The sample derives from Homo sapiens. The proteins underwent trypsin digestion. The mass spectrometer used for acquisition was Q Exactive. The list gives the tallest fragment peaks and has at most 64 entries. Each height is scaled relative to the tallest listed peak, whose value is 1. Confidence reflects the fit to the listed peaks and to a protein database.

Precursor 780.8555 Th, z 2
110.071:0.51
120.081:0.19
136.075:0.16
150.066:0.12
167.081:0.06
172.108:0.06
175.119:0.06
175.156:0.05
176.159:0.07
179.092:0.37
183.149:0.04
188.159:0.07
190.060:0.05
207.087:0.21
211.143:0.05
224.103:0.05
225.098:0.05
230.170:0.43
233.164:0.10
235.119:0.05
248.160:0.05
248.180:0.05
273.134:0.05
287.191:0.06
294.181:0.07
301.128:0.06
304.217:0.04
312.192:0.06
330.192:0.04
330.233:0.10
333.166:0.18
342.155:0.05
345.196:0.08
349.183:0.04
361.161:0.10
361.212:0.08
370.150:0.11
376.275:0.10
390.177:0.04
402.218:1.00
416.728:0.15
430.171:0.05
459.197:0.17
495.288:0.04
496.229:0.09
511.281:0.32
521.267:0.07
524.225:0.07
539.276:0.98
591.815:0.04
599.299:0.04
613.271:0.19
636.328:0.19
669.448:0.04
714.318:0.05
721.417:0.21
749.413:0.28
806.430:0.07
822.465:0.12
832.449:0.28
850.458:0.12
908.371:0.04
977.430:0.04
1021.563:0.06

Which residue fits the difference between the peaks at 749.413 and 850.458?
A gap of 101.045 fits threonine (T), residue mass 101.048.

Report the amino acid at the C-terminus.
Alanine [A].

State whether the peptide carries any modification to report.
Yes. What should be reported: a TMT 6/10/11-plex tag on the N-terminus and phosphorylation on S9.

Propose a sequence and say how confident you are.
1. (+229.16)-GDHPLTPGS(+79.97)HYA [fairly confident]
2. (+229.16)-GDHPLT(+79.97)PGSHYA [doubtful]

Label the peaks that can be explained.
402.218 b2 | 539.276 b3 | 110.071 Imm-H | 230.170 tag ion | 511.281 a3 | 832.449 b6-H2O | 749.413 b5 | 721.417 a5 | 636.328 b4 | 613.271 y6-H3PO4 | 459.197 y4-H3PO4 | 136.075 Imm-Y | 416.728 b6-H2O++ | 850.458 b6 | 822.465 a6 | 294.181 int(PLT-H2O) | 521.267 b3-H2O | 301.128 int(HY) | 287.191 b1 | 312.192 int(PLT) | 273.134 int(HY-CO) | 211.143 int(PL) | 714.318 y7-H3PO4 | 235.119 int(HP) | 183.149 int(PL-CO) | 390.177 y3